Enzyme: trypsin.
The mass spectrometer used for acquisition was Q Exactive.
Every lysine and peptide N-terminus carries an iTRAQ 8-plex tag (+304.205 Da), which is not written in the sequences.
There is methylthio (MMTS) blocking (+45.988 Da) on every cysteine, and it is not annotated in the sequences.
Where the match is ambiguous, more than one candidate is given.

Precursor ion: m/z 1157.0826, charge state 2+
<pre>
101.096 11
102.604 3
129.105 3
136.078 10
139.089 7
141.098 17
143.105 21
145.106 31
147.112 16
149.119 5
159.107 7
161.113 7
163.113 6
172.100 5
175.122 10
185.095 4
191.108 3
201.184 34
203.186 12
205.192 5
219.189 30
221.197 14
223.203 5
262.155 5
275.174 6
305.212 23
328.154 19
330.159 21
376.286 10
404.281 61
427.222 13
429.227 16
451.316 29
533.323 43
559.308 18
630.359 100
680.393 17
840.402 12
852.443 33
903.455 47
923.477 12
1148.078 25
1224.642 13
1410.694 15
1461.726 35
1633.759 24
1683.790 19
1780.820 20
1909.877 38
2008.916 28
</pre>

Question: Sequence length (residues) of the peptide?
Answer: The peptide is 20 residues long.

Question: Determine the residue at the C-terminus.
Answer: Arginine (R).

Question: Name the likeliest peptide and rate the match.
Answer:
1. VEFGDATTVADSADAPSISR	probable

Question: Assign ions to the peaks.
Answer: y(1) 175.122, y(2) 262.155, tag ion 305.212, a(1) 376.286, b(1) 404.281, b(2) 533.323, y(6) 630.359, b(3) 680.393, b(5) 852.443, y(9) 903.455, b(6) 923.477, prec-H2O(2+) 1148.078, b(9) 1224.642, b(11) 1410.694, y(15) 1461.726, y(17) 1633.759, b(14) 1683.790, y(18) 1780.820, y(19) 1909.877

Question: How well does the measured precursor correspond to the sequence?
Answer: Taking 1157.0792 as the calculated m/z, the error equals +2.9 ppm.

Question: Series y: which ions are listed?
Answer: y1, y2, y6, y9, y15, y17, y18 and y19.